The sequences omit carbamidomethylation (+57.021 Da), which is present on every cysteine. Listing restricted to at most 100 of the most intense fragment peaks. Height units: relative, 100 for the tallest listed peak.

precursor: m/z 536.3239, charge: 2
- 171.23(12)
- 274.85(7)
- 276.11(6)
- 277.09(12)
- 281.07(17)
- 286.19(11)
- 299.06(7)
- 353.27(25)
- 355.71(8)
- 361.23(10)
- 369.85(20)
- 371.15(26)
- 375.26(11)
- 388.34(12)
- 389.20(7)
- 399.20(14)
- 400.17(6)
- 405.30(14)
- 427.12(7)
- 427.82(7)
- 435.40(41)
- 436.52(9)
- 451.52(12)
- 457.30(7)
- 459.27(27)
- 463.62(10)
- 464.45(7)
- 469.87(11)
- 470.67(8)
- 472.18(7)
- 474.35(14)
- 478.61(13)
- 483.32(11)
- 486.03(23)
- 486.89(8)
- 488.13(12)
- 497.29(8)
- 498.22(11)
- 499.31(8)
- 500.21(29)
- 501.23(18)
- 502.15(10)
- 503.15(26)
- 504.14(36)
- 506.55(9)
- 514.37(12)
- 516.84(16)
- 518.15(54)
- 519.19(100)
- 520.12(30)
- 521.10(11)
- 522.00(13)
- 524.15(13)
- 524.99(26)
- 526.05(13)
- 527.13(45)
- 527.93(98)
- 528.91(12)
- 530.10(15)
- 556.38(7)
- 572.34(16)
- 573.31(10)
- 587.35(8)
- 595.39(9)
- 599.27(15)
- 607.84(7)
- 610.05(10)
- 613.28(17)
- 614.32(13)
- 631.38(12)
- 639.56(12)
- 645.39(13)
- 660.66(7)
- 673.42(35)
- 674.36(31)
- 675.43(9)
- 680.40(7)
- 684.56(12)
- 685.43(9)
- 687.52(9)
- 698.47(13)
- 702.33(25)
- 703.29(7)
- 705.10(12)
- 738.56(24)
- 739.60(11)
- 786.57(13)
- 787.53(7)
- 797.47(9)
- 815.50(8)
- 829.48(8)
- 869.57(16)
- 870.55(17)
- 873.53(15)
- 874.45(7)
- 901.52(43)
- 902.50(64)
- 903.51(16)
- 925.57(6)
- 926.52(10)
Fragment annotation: b2 = 171.23 | b3 = 286.19 | y3 = 388.34 | b4 = 399.20 | y4 = 459.27 | a5 = 472.18 | b5 = 500.21 | prec-H2O++ = 527.13 | y5 = 572.34 | b6 = 613.28 | y6 = 673.42 | y7 = 786.57 | y7 13C = 787.53 | b8 = 797.47 | y8 = 901.52 | b9 = 925.57
Proposed peptide: AVDITLAIQK (near certain)
Modified residues: none | Formula: C48H86N12O15 | Mass error: -0.3 ppm | Share of listed intensity explained: 18% | Cleavages seen: 8 of 9 | Measured neutral mass: 1070.633 Da | Order not fixed by the main ion series: A1-V2

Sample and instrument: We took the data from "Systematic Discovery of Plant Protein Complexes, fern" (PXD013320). The sample was prepared from Ceratopteris richardii. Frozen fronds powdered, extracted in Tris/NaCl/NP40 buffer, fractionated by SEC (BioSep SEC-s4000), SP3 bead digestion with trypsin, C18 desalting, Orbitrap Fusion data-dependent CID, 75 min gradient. Sample conditions: run type: fraction series; material: frond extract; extract: native extract, size exclusion chromatography. The sample was digested using trypsin. Instrument = Orbitrap Fusion. The fragment scans are low resolution (about ±0.5 m/z).